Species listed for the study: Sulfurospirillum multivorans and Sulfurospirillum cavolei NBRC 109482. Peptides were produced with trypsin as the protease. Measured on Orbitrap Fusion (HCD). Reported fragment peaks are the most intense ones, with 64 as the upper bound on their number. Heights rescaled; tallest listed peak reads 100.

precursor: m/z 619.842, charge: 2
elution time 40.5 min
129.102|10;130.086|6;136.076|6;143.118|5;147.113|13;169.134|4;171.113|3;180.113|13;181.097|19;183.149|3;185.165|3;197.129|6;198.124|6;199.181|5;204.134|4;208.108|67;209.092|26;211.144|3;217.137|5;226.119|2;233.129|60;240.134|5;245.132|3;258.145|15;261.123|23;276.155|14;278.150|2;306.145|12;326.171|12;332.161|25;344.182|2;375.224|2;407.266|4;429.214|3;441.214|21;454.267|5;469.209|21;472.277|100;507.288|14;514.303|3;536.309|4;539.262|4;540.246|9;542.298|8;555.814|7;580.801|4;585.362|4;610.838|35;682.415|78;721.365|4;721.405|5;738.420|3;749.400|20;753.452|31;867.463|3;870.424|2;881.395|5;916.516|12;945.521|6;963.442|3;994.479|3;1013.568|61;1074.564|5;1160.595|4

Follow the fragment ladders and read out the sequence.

With a charge of 2+, the precursor at m/z 619.842 amounts to 1237.669 Da as a neutral molecule.

Reading the y ions from the C-terminus, with water plus a proton (19.018) as the start:
y1 147.113: +128.095 = K
y2 276.155: +129.042 = E
y3 375.224: +99.069 = V
y4 472.277: +97.053 = P
y5 585.362: +113.085 = L/I
y6 682.415: +97.053 = P
y7 753.452: +71.037 = A
y8 916.516: +163.064 = Y
y9 1013.568: +97.052 = P
Taking the last y ion from MH+ leaves 225.11 = a gap (could be P + Q, in either order)

Reading, N- to C-terminus: <225.11>PYAPLPVEK (unresolved stretches are given as masses). Mass does not tell L from I, so L stands for either.

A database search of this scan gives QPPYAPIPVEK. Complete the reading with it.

- QP: calculated 225.111, observed 225.11
The whole peptide comes to 1237.671 Da, against 1237.669 measured.

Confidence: confident, 99%
Fragment ions:
ion	m/z
y1-18	129.102
y1-17	130.086
immonium Y	136.076
y1	147.113
int PV-28	169.134
int PI-28	183.149
int PV	197.129
a2	198.124
b2-18	208.108
b2-17	209.092
int PI	211.144
b2	226.119
int PY-28	233.129
y2-18	258.145
int PY	261.123
y2	276.155
b3-17	306.145
int PVE	326.171
int PYA	332.161
y3	375.224
int PIPV	407.266
int PPYA	429.214
y4-18	454.267
b4-17	469.209
y4	472.277
y9(2+)	507.288
int PIPVE	536.309
b5-18	539.262
b5-17	540.246
int PYAPI	542.298
y10(2+)	555.814
y5	585.362
precursor-18(2+)	610.838
y6	682.415
b7-18	749.400
y7	753.452
y8	916.516
b9-18	945.521
y9	1013.568
b10-18	1074.564